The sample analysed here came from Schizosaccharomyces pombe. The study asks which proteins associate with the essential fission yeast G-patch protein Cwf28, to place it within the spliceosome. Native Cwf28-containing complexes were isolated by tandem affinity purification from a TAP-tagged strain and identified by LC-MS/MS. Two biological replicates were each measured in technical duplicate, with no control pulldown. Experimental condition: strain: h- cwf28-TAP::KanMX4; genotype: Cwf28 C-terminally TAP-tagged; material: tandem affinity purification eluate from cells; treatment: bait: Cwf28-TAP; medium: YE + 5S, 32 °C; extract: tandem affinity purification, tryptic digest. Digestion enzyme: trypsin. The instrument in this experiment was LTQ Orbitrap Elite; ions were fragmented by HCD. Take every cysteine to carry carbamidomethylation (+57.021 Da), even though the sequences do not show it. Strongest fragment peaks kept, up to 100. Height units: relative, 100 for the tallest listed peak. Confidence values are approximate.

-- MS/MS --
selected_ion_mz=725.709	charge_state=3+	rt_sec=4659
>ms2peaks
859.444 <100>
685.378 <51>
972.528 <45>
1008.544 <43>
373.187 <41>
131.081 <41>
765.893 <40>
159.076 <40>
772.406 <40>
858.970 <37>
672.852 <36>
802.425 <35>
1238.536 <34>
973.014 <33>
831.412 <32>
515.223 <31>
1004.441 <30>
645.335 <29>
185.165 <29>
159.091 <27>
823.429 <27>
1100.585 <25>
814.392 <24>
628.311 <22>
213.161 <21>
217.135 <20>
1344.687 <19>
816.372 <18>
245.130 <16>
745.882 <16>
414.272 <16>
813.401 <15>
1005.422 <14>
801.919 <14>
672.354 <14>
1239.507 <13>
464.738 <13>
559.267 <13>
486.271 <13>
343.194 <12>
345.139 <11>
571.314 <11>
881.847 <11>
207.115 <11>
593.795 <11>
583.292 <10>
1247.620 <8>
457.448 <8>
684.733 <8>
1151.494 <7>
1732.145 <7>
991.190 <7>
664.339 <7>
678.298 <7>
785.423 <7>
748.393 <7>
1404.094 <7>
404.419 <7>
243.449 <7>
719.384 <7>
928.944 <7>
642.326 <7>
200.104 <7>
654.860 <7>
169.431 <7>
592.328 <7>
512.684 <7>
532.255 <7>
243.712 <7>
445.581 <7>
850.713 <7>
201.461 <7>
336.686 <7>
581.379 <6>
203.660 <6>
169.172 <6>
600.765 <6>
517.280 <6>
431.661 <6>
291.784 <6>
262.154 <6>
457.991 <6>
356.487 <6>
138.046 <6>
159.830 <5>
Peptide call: QAANFIWPFQLSSPLGGWR
Confidence: 0.99
Not ruled out: none close
Elemental formula: C104H147N27O25
Calculated mass: 2174.1061 Da
Matched intensity: 43%
Bonds covered: 9 of 18
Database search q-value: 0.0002
Protein: Large ribosomal subunit protein uL30C (rpl701, O60143)
Species: Schizosaccharomyces pombe
Order not fixed by the main ion series: Q1-A2, A3-F5, P8-F9, P14-R19
Peak annotations: y(6) 685.378 | y(6)++ 343.194 | y(7) 772.406 | y(8) 859.444 | y(9) 972.528 | y(10) 1100.585 | y(12) 1344.687 | y(12)++ 672.852 | y(13)++ 765.893 | b(2) 200.104 | b(5) 532.255 | b(6) 645.335 | b(7) 831.412 | y(12)-NH3++ 664.339 | b(5)-NH3 515.223 | b(6)-NH3 628.311 | b(7)-H2O 813.401 | b(7)-NH3 814.392 | internal-PFQ 373.187 | internal-PFQL 486.271 | internal-WPFQ 559.267 | imm(W) 159.091